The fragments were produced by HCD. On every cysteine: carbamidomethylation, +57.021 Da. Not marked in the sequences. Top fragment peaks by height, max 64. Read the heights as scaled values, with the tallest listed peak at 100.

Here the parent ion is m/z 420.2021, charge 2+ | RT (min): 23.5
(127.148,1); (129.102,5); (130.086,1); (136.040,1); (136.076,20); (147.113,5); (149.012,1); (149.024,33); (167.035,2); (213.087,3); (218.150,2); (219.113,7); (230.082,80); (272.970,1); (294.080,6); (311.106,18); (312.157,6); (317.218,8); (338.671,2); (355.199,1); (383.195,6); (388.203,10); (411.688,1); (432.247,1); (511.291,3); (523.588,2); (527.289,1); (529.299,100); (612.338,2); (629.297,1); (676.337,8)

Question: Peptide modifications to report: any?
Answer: Affirmative: oxidation on M2.

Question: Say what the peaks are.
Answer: 147.113 = y1 +K; 218.150 = y2 +A; 317.218 = y3 +V; 432.247 = y4 +D; 529.299 = y5 +P; 676.337 = y6 +M[+15.9949]; 338.671 = y6++; 311.106 = b2 +YM[+15.9949]; 129.102 = y1-H2O; 130.086 = y1-NH3; 511.291 = y5-H2O; 612.338 = y6-CH4SO; 629.297 = b6-CH4SO; 388.203 = precursor-CH4SO++; 411.688 = precursor-NH3++; 213.087 = internal PD; 312.157 = internal PDV; 383.195 = internal PDVA; 136.076 = immonium Y

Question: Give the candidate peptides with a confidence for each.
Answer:
* YM[+15.9949]PDVAK (0.99)